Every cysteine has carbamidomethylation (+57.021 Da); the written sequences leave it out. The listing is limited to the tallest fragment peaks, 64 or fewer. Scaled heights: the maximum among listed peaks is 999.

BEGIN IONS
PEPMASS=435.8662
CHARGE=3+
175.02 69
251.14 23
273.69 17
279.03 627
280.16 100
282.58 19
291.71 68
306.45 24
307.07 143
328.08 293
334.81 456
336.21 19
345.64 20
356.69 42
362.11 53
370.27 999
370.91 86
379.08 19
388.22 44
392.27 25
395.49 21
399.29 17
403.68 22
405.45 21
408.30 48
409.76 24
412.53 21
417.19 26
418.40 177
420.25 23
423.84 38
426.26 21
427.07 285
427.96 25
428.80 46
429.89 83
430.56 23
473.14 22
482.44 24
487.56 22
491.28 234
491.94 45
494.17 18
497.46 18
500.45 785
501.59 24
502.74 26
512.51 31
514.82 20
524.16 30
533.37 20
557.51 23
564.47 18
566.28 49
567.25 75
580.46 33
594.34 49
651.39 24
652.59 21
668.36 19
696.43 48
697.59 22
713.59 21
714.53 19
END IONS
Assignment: (+42.01)-SHKSAADDYNR
Match confidence: likely, 70%
Lower-ranked matches: -
Measured neutral mass: 1304.577 Da
Annotated peaks:
175.02: y1+
370.27: b7++
429.89: precursor-H2O+++
500.45: b9-H2O++
567.25: y4+

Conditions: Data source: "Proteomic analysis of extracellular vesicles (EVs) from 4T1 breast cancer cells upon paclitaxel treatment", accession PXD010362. The sample was taken from Mus musculus. Conditions of this sample: strain: 4T1; material: extracellular vesicles; treatment: vehicle (cremophor); time: 72 h; medium: EV-depleted medium with 5% FBS. Instrument: LTQ Orbitrap Elite. Fragment masses are of low resolution, good to about 0.5 m/z.